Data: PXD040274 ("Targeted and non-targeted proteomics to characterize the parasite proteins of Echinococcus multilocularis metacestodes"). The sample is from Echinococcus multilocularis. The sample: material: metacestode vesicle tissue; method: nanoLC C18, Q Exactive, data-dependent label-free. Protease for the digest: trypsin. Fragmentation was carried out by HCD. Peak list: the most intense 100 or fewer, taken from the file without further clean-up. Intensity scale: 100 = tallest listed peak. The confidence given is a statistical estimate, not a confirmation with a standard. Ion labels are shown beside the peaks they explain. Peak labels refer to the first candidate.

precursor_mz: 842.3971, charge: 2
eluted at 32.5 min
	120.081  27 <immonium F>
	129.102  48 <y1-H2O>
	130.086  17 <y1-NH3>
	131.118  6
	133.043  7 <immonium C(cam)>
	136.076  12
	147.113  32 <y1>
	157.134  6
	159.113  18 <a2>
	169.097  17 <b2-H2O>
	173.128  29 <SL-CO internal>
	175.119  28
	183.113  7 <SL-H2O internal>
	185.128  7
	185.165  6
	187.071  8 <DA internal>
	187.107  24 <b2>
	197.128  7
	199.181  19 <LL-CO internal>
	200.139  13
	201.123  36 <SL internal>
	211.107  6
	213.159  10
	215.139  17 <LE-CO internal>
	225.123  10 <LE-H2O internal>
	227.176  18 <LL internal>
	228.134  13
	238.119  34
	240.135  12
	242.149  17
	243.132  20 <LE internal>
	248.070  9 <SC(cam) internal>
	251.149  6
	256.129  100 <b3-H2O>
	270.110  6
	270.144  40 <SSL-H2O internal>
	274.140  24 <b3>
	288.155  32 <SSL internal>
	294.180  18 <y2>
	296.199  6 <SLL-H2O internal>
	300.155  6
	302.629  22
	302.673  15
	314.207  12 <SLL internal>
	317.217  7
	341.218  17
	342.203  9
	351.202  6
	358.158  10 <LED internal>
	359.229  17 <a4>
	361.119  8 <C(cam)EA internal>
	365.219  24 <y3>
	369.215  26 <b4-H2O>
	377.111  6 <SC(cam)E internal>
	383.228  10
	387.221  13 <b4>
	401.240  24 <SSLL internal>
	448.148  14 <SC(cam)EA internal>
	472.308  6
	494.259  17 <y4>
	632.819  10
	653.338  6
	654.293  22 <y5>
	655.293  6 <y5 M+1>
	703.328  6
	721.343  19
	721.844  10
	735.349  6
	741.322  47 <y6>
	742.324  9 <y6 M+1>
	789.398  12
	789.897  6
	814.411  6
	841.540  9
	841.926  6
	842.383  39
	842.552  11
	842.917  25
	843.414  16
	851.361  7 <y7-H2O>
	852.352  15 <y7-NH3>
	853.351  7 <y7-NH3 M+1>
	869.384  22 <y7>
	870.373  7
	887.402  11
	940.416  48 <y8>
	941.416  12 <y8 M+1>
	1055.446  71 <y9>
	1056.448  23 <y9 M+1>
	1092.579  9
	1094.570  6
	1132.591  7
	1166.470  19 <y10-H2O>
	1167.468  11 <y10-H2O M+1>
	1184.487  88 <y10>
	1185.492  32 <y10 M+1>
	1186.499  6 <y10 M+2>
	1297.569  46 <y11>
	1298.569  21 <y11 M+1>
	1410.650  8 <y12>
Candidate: VSSLLEDAQSC(cam)EAFK [99%]
Monoisotopic mass: 1682.7822 Da | Error: -1.5 ppm | Explained intensity: 71% | Species: Echinococcus multilocularis | Measured neutral mass: 1682.780 Da